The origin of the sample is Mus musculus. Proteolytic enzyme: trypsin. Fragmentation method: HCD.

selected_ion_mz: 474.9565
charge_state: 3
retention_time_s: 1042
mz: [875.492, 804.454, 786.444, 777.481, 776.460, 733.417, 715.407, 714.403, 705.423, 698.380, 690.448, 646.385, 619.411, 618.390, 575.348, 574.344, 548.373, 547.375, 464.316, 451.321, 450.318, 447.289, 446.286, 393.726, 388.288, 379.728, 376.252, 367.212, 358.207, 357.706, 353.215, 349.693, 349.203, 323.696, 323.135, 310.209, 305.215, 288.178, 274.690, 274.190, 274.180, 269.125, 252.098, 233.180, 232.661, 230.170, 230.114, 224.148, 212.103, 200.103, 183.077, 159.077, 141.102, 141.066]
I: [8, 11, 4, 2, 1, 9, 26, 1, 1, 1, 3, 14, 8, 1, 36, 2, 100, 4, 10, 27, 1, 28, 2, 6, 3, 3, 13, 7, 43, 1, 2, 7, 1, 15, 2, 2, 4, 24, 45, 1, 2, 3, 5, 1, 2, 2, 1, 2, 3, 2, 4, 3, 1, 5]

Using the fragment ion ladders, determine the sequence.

The uncharged mass of the precursor at m/z 474.9565 (3+) is 1421.848 Da.

y ions in order from the C-terminus, measured from water plus a proton (19.018):
y1 451.321: +432.303 = K(+304.21)
y2 548.373: +97.052 = P
y3 619.411: +71.038 = A
y4 690.448: +71.037 = A
y5 777.481: +87.033 = S
Difference between MH+ and the last y ion: 645.37 = a gap (residues unknown)

The b ions, taken from the N-terminus, build up from a proton (1.007):
b1 376.252: +375.245 = A with the terminal +304.21
b2 447.289: +71.037 = A
b3 575.348: +128.059 = Q
b4 646.385: +71.037 = A
b5 733.417: +87.032 = S
b6 804.454: +71.037 = A
b7 875.492: +71.038 = A
The whole peptide (MH+ - H2O) lies 529.35 above the last b ion, matching a mass that would fit K(+304.21) + P

Result: [+304.2071]-AAQASAAPK[+304.2071], 1421.849 Da (calculated).

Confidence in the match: 99%
Peak labels: 451.32 -> y1 | 548.37 -> y2 | 274.69 -> y2^2+ | 619.41 -> y3 | 310.21 -> y3^2+ | 690.45 -> y4 | 777.48 -> y5 | 376.25 -> b1 | 447.29 -> b2 | 575.35 -> b3 | 646.39 -> b4 | 733.42 -> b5 | 804.45 -> b6 | 875.49 -> b7 | 715.41 -> b5-18 | 786.44 -> b6-18 | 618.39 -> a4 | 705.42 -> a5 | 776.46 -> a6 | 141.07 -> AS-18 internal | 159.08 -> AS internal | 200.10 -> AQ internal | 212.10 -> ASA-18 internal | 230.11 -> ASA internal | 305.22 -> cleaved tag